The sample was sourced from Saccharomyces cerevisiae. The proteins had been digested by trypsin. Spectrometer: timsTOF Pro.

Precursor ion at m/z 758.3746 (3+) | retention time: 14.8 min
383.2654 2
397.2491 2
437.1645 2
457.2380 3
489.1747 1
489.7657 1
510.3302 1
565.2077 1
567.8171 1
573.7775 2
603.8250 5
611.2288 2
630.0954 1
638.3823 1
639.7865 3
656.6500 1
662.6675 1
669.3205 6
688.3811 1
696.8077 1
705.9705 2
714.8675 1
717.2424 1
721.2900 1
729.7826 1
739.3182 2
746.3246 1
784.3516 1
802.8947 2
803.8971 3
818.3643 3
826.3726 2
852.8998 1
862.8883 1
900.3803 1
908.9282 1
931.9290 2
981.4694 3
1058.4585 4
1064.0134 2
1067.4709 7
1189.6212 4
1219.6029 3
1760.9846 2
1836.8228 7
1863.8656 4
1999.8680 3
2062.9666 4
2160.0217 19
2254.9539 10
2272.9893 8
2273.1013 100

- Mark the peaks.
  2273.1013 parent
2160.0217 y19
1067.4709 y9
669.3205 y5
603.8250 b11^2+
1189.6212 b11-NH3
2062.9666 y18
457.2380 y3
981.4694 y17^2+
818.3643 y14^2+
639.7865 y11^2+
931.9290 y16^2+
611.2288 int PADDPD
802.8947 b15^2+
1064.0134 b19^2+
908.9282 b17^2+
510.3302 b5
638.3823 b6
784.3516 y6
489.7657 b9-NH3^2+
696.8077 y12^2+

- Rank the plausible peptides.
  1) IPTVVQDKNPNPADDPDFYK, very high, 99%

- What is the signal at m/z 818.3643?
  m/z 818.3643 is due to y14^2+, that is, the last 14 residues (DKNPNPADDPDFYK), charge 2+.